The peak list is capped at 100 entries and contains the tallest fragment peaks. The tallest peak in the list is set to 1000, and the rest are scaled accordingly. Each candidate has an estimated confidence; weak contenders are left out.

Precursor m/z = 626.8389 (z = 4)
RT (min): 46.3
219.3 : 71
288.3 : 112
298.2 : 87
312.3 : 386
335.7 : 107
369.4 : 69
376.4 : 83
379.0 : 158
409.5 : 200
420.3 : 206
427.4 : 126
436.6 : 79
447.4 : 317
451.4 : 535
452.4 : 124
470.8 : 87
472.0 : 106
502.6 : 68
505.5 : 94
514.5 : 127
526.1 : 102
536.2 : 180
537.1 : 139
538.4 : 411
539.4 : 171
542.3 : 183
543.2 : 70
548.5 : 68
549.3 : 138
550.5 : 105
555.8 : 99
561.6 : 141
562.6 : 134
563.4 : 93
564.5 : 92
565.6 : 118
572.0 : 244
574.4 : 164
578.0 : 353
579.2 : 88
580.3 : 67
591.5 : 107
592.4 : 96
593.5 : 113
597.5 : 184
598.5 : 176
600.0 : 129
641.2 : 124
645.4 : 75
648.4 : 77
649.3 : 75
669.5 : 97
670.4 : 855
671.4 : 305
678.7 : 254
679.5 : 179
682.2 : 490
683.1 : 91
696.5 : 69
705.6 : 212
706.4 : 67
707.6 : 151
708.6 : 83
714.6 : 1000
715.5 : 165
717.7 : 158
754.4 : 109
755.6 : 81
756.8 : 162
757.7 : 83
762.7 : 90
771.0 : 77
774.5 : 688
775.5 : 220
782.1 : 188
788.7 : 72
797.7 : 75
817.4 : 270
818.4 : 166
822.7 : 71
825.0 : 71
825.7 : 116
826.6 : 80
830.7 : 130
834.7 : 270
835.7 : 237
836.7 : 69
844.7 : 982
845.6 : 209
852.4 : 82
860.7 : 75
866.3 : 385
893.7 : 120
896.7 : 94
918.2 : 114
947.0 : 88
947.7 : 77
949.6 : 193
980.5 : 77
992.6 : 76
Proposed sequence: (+304.21)-AAPTEPAEAPEATAAGGVASK(+304.21)
Probability correct: 99%
Alternatives: none
Mods: an iTRAQ 8-plex tag on the N-terminus and an iTRAQ 8-plex tag on K21 | Elemental formula: C94[13C]14H178N28[15N]2O37 | Theoretical neutral mass: 2503.3380 Da | Precursor error: -4.6 ppm | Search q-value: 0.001 | From protein: Triokinase/FMN cyclase (Tkfc, Q4KLZ6) | Protein positions: 352-372 | Precursor neutral mass: 2503.326 Da
What each peak is:
- 774.5: b5
- 451.4: y1
- 682.2: y12^2
- 538.4: y2
- 866.3: y16^2
- 447.4: b2
- 817.4: y15^2
- 775.5: b5 isotope
- 782.1: y14^2
- 539.4: y2 isotope
- 717.7: y13^2
- 452.4: y1 isotope
- 893.7: y7
- 376.4: b1
- 947.7: y8-17
- 771.0: b13^2
- 645.4: b4
- 797.7: b14-18^2
- 822.7: y6

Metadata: The sample material stems from Rattus rattus. Sample details: material: INS-1E insulinoma cells; strain: INS-1E. Proteins were cut into peptides with trypsin. Spectra were acquired by CID fragmentation; the instrument was LTQ Orbitrap Velos. The fragment scans are low resolution (about ±0.5 m/z).